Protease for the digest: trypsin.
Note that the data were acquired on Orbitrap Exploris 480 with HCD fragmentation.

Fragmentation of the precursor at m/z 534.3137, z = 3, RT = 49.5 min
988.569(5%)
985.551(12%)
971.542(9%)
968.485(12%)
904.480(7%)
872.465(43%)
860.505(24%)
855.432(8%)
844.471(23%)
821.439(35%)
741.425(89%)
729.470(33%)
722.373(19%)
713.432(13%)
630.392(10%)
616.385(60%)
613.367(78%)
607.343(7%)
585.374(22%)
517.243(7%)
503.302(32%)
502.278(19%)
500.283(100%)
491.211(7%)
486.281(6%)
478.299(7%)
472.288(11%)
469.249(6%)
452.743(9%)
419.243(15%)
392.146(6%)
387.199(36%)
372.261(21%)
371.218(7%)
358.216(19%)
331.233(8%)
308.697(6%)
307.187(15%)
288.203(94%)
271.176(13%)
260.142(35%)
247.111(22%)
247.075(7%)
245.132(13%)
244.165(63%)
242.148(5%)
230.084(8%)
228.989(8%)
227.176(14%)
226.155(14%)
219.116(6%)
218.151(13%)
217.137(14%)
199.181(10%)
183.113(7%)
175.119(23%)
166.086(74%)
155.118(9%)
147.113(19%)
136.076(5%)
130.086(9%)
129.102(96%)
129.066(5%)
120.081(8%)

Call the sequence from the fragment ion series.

With m/z 534.3137 and charge 3+, the precursor has a neutral mass of 1599.919 Da.

Start at 19.018 (water plus a proton) and follow the y series from the C-terminus:
y1 147.113: +128.095 = K
y2 244.165: +97.052 = P
y3 372.261: +128.096 = K
y4 503.302: +131.041 = M
y5 616.385: +113.083 = L/I
y6 729.470: +113.085 = L/I
y7 860.505: +131.035 = M
y8 988.569: +128.064 = Q
The gap from the last y ion to the whole peptide (MH+) is 612.36, which corresponds to an unassigned stretch

The b-ion series, read from the N-terminus, with a start of 1.007 (one proton):
b? 387.199: +386.192 = an unassigned stretch
b? 500.283: +113.084 = L/I
b? 613.367: +113.084 = L/I
b? 741.425: +128.058 = Q
b? 872.465: +131.040 = M
b? 985.551: +113.086 = L/I

What the steps support is [gap 386.192]LLQMLLMKPK; they leave the rest open. I and L are not distinguished.

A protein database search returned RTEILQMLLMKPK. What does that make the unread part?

386.192 = RTE (calculated 386.191)
Total: 1599.920 Da calculated, 1599.919 Da from the precursor.

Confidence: high, 99%
Assignments:
129.102 y1-H2O
130.086 y1-NH3
147.113 y1
199.181 IL-CO internal
217.137 ML-CO internal
226.155 y2-H2O
227.176 IL internal
242.148 LQ internal
244.165 y2
245.132 ML internal
260.142 MK internal
307.187 b5^2
308.697 y5^2
358.216 MLL internal
371.218 b6^2
372.261 y3
387.199 b3
472.288 a4
500.283 b4
503.302 y4
585.374 a5
613.367 b5
616.385 y5
713.432 a6
729.470 y6
741.425 b6
844.471 a7
855.432 b7-NH3
860.505 y7
872.465 b7
971.542 y8-NH3
985.551 b8
988.569 y8
Probable second peptide in the scan: VM[+15.9949]VDEFLAK [z=2] - y2 218.151, b2 247.111, y3 331.233, y4 478.299, y5 607.343, y6 722.373, y7 821.439